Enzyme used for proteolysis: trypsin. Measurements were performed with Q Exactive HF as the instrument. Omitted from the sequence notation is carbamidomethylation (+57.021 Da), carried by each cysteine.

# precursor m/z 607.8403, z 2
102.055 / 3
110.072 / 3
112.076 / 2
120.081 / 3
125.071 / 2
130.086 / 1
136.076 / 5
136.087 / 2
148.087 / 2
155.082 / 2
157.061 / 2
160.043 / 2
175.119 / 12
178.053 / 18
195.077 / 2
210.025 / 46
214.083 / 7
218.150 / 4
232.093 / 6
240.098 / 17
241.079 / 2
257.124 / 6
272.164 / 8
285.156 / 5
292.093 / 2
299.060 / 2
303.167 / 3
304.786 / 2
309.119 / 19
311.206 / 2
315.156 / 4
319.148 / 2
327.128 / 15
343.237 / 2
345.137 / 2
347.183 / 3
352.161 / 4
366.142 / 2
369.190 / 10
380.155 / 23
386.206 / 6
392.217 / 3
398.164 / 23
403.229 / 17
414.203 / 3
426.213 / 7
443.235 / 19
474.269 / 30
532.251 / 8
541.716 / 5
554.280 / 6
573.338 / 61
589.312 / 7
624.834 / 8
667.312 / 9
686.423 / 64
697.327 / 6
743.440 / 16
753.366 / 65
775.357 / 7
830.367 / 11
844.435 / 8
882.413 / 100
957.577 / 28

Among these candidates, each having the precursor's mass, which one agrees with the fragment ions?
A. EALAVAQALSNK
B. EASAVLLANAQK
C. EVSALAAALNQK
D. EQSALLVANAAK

The answer is D. Looking at matched b and y ions, we get 0 for A, 0 for B, 1 for C and 7 for D.

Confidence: 99%
Annotated peaks:
  102.055 a1
  130.086 y1-17
  218.150 y2
  240.098 b2-18
  241.079 b2-17
  257.124 internal ANA
  272.164 y3-17
  285.156 internal VAN
  327.128 b3-18
  345.137 b3
  386.206 y4-17
  398.164 b4-18
  403.229 y4
  474.269 y5
  573.338 y6
  686.423 y7
  957.577 y10
Another precursor seems to contribute: SSGVEFYGPNR (2+), giving y1 175.119, b3 232.093, y4 443.235, y6 753.366, y7 882.413